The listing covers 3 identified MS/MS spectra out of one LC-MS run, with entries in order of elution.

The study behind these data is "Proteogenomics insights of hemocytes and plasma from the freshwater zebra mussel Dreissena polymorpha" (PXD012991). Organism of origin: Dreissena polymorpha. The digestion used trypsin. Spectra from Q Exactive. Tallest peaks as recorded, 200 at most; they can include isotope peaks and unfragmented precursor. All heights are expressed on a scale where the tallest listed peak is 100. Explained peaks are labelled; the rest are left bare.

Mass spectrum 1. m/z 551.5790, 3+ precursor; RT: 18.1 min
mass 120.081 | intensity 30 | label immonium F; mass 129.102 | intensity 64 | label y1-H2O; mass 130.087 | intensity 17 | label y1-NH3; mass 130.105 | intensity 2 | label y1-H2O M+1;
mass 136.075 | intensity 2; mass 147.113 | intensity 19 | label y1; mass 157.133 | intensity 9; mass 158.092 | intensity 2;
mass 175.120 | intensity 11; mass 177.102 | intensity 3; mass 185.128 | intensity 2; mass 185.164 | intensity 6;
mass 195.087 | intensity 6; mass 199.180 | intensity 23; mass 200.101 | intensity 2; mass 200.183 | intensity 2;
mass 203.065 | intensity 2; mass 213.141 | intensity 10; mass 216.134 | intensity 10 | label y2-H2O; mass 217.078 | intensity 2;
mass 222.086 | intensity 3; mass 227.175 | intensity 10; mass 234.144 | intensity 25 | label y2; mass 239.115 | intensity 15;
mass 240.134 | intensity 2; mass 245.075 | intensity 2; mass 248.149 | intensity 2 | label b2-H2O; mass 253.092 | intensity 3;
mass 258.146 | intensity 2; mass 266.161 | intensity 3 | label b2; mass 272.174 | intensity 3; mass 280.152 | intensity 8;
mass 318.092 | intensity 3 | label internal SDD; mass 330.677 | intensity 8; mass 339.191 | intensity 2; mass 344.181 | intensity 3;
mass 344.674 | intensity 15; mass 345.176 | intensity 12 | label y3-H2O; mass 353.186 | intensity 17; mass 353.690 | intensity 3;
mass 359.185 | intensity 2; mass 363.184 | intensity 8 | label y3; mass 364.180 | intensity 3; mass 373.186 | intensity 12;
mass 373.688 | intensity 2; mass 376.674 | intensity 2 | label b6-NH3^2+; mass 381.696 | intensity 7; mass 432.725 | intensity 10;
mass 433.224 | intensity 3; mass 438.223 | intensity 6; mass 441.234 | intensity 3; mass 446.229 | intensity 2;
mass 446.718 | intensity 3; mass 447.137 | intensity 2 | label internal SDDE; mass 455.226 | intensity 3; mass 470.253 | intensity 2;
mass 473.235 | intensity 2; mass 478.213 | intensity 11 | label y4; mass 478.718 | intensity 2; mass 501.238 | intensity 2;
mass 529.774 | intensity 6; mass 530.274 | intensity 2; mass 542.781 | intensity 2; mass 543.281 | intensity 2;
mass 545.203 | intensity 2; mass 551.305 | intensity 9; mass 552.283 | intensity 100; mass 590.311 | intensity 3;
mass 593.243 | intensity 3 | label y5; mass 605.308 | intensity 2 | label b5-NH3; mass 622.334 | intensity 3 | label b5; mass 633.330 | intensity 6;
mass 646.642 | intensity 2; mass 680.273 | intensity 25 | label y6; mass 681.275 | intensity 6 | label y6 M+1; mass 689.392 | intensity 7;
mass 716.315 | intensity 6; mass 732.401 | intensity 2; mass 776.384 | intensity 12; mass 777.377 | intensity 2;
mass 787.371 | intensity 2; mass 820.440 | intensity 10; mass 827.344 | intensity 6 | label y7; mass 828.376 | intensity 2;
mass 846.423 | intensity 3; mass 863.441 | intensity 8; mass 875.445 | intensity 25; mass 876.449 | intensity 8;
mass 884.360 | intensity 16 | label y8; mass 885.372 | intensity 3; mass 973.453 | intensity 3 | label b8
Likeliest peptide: HKLENM(ox)GFSDDESK
Confidence: 99%
Backbone bonds with an ion: 10 of 13; Measured neutral mass: 1651.715 Da

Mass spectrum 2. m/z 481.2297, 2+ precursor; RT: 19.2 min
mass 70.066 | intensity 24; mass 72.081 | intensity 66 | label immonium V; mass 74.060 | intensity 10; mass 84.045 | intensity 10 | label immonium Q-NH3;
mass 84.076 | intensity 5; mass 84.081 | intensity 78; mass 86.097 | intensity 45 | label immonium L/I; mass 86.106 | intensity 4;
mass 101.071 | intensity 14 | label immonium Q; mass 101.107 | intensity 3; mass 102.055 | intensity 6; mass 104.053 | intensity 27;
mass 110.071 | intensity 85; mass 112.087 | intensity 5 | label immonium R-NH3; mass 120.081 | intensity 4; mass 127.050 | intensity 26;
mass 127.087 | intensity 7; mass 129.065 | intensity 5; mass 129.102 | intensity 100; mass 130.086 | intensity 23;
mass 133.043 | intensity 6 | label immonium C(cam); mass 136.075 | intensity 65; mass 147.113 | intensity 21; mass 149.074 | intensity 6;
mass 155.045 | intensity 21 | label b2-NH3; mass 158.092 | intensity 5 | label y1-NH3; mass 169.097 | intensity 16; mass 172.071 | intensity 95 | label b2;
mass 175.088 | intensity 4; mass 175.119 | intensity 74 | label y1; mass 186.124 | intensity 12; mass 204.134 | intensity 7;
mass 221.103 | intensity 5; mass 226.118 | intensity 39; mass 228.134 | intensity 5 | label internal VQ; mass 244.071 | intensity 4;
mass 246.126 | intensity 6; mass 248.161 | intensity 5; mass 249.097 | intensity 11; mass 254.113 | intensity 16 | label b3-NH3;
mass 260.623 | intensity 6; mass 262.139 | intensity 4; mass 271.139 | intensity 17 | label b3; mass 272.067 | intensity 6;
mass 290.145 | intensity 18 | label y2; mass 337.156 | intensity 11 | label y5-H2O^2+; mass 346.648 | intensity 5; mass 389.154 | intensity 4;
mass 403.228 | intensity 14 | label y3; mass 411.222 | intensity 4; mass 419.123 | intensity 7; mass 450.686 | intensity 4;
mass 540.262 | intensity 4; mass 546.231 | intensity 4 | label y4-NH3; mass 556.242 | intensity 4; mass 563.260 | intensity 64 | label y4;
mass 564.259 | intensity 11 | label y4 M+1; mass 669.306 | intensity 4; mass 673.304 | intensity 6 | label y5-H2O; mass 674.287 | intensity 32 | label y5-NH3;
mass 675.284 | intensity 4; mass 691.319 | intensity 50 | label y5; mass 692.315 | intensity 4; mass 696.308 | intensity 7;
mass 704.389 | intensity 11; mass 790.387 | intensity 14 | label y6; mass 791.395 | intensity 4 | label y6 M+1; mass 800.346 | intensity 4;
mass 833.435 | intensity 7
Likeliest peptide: GNVQC(cam)IDR
Confidence: 99%
Backbone bonds with an ion: 6 of 7; Measured neutral mass: 960.445 Da

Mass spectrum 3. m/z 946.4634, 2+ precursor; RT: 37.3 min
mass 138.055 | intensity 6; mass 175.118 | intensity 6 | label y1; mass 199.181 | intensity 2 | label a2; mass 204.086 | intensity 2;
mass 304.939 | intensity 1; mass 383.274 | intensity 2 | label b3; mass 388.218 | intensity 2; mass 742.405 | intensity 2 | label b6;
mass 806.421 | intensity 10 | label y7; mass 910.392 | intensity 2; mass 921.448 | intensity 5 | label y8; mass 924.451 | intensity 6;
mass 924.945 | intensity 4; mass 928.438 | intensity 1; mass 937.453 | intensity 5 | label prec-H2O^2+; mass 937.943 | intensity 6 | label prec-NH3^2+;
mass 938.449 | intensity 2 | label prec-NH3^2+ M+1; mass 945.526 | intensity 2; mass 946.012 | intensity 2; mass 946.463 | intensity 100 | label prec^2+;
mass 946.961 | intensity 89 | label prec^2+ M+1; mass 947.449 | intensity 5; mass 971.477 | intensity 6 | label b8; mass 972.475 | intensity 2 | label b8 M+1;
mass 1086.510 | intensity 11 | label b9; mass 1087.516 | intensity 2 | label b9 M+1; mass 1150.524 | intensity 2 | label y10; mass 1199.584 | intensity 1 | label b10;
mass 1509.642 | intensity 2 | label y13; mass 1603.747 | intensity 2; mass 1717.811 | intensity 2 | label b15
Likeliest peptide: IIRETENDDLTGTMQR
Confidence: 90%
Backbone bonds with an ion: 6 of 15; Measured neutral mass: 1890.912 Da